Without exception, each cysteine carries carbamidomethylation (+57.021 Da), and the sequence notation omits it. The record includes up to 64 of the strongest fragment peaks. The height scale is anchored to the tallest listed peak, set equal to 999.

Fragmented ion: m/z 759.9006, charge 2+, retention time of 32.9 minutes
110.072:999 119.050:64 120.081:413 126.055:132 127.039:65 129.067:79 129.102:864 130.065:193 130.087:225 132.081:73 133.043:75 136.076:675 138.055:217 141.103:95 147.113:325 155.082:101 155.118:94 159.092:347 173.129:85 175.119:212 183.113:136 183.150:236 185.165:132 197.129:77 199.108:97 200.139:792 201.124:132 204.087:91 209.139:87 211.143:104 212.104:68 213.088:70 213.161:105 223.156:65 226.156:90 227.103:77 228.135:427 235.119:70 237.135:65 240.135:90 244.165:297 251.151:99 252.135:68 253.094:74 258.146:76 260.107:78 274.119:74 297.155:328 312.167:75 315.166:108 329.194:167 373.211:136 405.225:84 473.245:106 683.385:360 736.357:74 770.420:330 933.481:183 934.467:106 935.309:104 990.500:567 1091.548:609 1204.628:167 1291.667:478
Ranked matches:
#1 NISLTGYSPLGSPGR (0.99)
Calculated mass: 1517.7838 Da | Precursor error: +1.9 ppm | Cleavages seen: 9 of 14 | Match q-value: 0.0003 | Neutral mass: 1517.787 Da
Assignments:
110.072 999 unknown
119.050 64 unknown
120.081 413 unknown
126.055 132 unknown
127.039 65 unknown
129.067 79 unknown
129.102 864 unknown
130.065 193 unknown
130.087 225 unknown
132.081 73 unknown
133.043 75 unknown
136.076 675 imm. Y
138.055 217 unknown
141.103 95 unknown
147.113 325 unknown
155.082 101 internal PG
155.118 94 unknown
159.092 347 unknown
173.129 85 internal IS-CO
175.119 212 y1
183.113 136 internal IS-H2O
183.150 236 internal PL-CO
185.165 132 unknown
197.129 77 unknown
199.108 97 unknown
200.139 792 a2
201.124 132 internal IS
204.087 91 unknown
209.139 87 unknown
211.143 104 internal PL
212.104 68 unknown
213.088 70 unknown
213.161 105 unknown
223.156 65 unknown
226.156 90 unknown
227.103 77 unknown
228.135 427 b2
235.119 70 unknown
237.135 65 unknown
240.135 90 internal LGS-H2O
244.165 297 unknown
251.151 99 unknown
252.135 68 unknown
253.094 74 unknown
258.146 76 internal LGS
260.107 78 unknown
274.119 74 unknown
297.155 328 b3-H2O
312.167 75 y3-NH3
315.166 108 b3
329.194 167 y3
373.211 136 unknown
405.225 84 unknown
473.245 106 y5
683.385 360 y7
736.357 74 unknown
770.420 330 y8
933.481 183 unknown
934.467 106 unknown
935.309 104 unknown
990.500 567 y10
1091.548 609 y11
1204.628 167 y12
1291.667 478 y13

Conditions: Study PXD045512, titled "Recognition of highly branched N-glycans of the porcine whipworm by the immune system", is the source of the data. Derived from Trichuris suis. Digestion protease: trypsin. The data come from Q Exactive.